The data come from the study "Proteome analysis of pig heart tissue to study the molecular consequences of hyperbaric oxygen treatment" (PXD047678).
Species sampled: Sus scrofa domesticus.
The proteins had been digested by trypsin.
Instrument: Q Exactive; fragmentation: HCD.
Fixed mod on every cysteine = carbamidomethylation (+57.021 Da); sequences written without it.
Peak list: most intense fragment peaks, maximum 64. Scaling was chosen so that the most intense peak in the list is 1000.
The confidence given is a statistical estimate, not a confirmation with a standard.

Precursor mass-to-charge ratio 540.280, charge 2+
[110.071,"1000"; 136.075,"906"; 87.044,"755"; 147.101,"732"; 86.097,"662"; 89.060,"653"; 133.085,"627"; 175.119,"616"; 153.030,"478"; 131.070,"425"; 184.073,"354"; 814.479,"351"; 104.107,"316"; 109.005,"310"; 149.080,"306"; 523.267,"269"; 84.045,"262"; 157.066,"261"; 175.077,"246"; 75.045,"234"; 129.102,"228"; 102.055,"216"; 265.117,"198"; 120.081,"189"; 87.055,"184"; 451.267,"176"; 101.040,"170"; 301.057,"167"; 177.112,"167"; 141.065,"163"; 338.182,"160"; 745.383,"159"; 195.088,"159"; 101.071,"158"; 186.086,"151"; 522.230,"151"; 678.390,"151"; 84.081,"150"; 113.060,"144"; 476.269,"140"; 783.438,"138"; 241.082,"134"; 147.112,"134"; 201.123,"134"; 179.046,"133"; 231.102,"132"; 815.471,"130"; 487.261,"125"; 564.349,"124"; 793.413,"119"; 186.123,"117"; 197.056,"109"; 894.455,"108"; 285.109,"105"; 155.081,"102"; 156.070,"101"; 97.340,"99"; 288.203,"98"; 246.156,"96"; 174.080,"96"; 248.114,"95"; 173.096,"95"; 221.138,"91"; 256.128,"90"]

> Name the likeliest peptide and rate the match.
GGATDNILYR, probability 0.99

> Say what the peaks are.
immonium L/I 86.097
a2 87.055
immonium Y 136.075
y1 175.119
b3 186.086
y2 338.182
y3 451.267
y4 564.349
y5 678.390
y6 793.413
y7 894.455

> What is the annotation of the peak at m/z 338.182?
m/z: 338.182 | Ion: y2 | Description: the last 2 residues (YR), charge 1+

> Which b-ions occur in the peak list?
b3.

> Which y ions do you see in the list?
y1, y2, y3, y4, y5, y6 and y7.

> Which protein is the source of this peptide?
Cytochrome c oxidase subunit 7A1, mitochondrial (COX7A1, Q8SPJ9), residues 45 to 54; it is shared, with other genes numbering 2.